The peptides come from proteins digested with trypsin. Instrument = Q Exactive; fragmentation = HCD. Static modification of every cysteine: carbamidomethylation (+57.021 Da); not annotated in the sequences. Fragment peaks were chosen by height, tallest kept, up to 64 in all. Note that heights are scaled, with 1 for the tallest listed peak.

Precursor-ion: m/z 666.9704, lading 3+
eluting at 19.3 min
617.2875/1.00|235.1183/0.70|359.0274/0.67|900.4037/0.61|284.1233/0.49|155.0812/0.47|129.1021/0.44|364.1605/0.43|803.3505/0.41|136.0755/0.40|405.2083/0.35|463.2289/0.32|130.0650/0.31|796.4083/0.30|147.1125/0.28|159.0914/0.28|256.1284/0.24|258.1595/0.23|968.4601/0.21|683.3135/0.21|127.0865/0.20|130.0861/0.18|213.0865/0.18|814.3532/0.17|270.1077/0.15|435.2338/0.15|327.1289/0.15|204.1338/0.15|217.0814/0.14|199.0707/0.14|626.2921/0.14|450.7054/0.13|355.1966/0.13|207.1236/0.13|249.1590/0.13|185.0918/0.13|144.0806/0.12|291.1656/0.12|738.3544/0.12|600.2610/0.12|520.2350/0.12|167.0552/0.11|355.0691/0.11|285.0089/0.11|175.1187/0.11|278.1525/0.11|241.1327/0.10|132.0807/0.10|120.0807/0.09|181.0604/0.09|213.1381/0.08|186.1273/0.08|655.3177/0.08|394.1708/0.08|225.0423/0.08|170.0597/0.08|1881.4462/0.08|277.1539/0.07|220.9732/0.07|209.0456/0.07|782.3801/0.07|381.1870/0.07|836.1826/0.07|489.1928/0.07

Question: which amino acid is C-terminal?
Lysine, K.

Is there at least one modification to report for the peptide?
Negative.

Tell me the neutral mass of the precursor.
In daltons, 1997.889, from (m/z − 1.00728) × 3.

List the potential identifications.
  WVPHEVYGMPGEPDNSGK	99%

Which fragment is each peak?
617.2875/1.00 y6|235.1183/0.70 ?|359.0274/0.67 ?|900.4037/0.61 y9|284.1233/0.49 internal PGE|155.0812/0.47 ?|129.1021/0.44 y1-H2O|364.1605/0.43 internal PHE|803.3505/0.41 y8|136.0755/0.40 immonium Y|405.2083/0.35 y4|463.2289/0.32 internal VPHE|130.0650/0.31 ?|796.4083/0.30 ?|147.1125/0.28 y1|159.0914/0.28 immonium W|256.1284/0.24 ?|258.1595/0.23 a2|968.4601/0.21 b8|683.3135/0.21 internal PHEVYG|127.0865/0.20 ?|130.0861/0.18 y1-NH3|213.0865/0.18 ?|814.3532/0.17 ?|270.1077/0.15 ?|435.2338/0.15 ?|327.1289/0.15 internal PDN|204.1338/0.15 y2|217.0814/0.14 ?|199.0707/0.14 ?|626.2921/0.14 internal PHEVY|450.7054/0.13 y9++|355.1966/0.13 ?|207.1236/0.13 ?|249.1590/0.13 ?|185.0918/0.13 ?|144.0806/0.12 ?|291.1656/0.12 y3|738.3544/0.12 ?|600.2610/0.12 y6-NH3|520.2350/0.12 y5|167.0552/0.11 ?|355.0691/0.11 ?|285.0089/0.11 ?|175.1187/0.11 ?|278.1525/0.11 ?|241.1327/0.10 ?|132.0807/0.10 ?|120.0807/0.09 ?|181.0604/0.09 ?|213.1381/0.08 ?|186.1273/0.08 ?|655.3177/0.08 ?|394.1708/0.08 ?|225.0423/0.08 ?|170.0597/0.08 ?|1881.4462/0.08 ?|277.1539/0.07 ?|220.9732/0.07 ?|209.0456/0.07 ?|782.3801/0.07 ?|381.1870/0.07 ?|836.1826/0.07 ?|489.1928/0.07 ?